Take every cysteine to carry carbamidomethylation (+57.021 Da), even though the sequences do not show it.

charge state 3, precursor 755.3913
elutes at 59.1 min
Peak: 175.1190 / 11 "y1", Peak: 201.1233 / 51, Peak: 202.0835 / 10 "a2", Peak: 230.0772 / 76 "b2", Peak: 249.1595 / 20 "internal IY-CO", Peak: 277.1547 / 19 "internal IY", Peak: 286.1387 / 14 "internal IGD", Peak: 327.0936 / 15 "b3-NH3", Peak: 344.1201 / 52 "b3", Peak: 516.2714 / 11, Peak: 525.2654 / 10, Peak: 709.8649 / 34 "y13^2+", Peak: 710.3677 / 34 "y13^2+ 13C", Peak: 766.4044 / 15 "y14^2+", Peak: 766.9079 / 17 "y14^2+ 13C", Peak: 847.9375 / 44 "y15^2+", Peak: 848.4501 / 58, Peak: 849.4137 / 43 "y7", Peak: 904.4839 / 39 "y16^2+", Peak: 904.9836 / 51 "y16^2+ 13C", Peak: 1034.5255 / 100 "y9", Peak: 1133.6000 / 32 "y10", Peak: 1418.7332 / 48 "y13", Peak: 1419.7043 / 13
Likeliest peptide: NDNIIYIGDLVGKTEAEMLR 0.99
Monoisotopic mass: 2263.1518 Da
Mass error: +0.1 ppm
Bond coverage: 10 of 19
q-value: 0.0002
Stretches of unproven order: N1-D2, G8-L10, G12-K13, T14-L19

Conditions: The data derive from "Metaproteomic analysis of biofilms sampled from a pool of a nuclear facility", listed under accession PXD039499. Biofilms were scraped from the walls of a nuclear facility storage pool at four locations. Each sample was analysed once by metaproteomics to identify taxa and compare the functions of the two main genera. The sample: organism: biofilm bacterial community (Sphingomonas, Caulobacter, Acidovorax); material: biofilm scraped from pool wall; setting: storage pool for radioactive materials in a nuclear facility. Peptides were produced with trypsin as the protease. Instrument for these spectra: Q Exactive HF.